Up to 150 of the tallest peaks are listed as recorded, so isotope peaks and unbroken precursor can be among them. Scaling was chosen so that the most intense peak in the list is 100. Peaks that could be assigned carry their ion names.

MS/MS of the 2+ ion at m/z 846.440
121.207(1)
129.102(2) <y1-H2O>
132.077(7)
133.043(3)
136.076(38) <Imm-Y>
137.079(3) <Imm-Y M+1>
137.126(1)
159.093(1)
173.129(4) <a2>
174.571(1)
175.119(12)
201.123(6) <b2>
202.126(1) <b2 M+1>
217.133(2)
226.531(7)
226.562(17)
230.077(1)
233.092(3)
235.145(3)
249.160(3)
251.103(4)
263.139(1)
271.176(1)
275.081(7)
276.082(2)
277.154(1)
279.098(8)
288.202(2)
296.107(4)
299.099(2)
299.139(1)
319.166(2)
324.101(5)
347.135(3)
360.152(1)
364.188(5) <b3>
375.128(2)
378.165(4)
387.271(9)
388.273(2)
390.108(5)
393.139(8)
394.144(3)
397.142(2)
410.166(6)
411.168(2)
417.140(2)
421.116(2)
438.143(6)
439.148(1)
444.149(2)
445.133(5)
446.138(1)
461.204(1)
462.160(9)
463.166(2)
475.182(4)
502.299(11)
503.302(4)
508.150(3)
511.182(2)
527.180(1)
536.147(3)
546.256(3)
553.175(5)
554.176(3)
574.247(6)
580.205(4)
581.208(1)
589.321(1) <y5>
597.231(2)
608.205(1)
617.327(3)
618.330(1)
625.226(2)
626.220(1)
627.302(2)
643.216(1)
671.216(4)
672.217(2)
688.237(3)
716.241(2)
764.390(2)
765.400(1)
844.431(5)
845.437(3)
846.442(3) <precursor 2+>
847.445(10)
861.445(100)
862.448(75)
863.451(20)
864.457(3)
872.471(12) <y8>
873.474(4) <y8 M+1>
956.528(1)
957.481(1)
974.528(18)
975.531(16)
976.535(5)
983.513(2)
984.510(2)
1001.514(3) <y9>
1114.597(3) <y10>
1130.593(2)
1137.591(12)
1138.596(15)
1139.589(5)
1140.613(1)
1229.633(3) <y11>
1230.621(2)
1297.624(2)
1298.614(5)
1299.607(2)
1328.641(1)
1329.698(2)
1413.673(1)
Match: SLYVDLEPSVIDDVK - very strong
Mods: none; Chemical formula: C76H122N16O27; Cleavages seen: 7 of 14; Protein match: Tubulin alpha chain (FOMPIDRAFT_1022222, S8FZN2); Precursor neutral mass: 1690.865 Da
Likely interfering peptide: YDNC[Carbamidomethyl]YIPFDDVIR (2+, m/z 845.38): y1 175.12, b2 279.10, y2 288.20, y3 387.27, b3 393.14, y4 502.30, y5 617.33, y6 764.39, y7 861.45, y8 974.53, y9 1137.59, y10 1297.62

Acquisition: This sample is of Fomitopsis pinicola origin. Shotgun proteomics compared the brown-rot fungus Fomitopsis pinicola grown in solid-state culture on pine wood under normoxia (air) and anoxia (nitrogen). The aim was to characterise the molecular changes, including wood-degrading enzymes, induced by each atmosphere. Digestion of the proteins employed trypsin. Data acquired on Orbitrap Exploris 480.